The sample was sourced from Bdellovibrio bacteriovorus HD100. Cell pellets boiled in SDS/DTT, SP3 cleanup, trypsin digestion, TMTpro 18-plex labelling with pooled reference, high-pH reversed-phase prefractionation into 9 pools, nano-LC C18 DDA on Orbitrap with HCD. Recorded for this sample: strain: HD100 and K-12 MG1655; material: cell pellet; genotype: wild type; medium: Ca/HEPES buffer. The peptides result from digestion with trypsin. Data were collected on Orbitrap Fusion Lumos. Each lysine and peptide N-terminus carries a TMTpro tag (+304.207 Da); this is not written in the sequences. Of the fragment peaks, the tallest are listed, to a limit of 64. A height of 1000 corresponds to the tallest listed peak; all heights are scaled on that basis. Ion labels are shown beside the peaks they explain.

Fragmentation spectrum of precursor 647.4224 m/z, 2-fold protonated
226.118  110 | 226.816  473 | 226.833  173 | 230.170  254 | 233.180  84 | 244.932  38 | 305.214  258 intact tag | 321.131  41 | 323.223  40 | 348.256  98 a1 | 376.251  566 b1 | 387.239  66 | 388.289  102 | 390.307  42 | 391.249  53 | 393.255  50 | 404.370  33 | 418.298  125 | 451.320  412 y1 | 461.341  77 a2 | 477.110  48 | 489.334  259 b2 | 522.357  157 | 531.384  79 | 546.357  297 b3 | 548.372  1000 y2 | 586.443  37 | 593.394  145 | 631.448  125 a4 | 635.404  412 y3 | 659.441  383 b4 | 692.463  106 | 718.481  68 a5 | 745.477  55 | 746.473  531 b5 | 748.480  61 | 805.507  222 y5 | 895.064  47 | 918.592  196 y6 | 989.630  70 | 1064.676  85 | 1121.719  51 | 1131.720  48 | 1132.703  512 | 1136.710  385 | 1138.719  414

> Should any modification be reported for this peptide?
None to report.

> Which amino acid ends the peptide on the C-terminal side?
Lysine, symbol K.

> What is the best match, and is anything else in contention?
1. ALGLSPK, 0.99

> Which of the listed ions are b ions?
b1, b2, b3, b4 and b5.